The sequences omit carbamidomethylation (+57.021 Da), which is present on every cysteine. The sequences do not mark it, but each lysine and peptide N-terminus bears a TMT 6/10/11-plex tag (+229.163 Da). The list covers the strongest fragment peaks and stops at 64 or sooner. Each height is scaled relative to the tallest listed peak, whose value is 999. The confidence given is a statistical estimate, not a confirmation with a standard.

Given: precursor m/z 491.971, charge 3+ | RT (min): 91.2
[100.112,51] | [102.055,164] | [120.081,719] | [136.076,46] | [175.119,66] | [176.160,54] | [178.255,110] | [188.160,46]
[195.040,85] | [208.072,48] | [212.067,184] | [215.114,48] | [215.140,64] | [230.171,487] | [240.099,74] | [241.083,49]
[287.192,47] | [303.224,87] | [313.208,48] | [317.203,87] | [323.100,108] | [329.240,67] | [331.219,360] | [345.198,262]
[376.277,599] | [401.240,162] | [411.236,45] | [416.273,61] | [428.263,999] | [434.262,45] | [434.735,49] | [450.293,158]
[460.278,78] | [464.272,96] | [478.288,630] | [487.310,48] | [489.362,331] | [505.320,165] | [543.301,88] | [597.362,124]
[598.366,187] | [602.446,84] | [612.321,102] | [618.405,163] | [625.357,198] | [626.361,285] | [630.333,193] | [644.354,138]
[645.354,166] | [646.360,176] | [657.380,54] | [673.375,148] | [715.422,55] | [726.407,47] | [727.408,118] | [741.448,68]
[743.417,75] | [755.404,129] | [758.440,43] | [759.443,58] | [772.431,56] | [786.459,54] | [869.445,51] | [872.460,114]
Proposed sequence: SPESLEILK - 99%
Mods: only the fixed ones | Molecular formula: C61[13C]8H118N12[15N]2O20 | Bonds covered: 7 of 8 | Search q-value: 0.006 | Source protein: Methionyl-tRNA formyltransferase (fmt, B8FS80) | Protein positions: 67-75 | Observed mass: 1472.891 Da | Stretches of unproven order: P2-E3
Peak identities: 102.055 = immonium E; 230.171 = whole tag; 317.203 = b1; 376.277 = y1; 489.362 = y2; 543.301 = b3; 602.446 = y3; 612.321 = b4-H2O; 630.333 = b4; 715.422 = a5; 743.417 = b5; 872.460 = b6

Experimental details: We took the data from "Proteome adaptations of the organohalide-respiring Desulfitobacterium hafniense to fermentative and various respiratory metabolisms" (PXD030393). The sample was prepared from Desulfitobacterium hafniense DCB-2. Recorded for this sample: strain: DCB-2; material: cells; extract: OFF-Gel peptide fraction; fraction: 02. The proteins were cleaved with trypsin. Instrument: Orbitrap Fusion Lumos (fragmentation by HCD).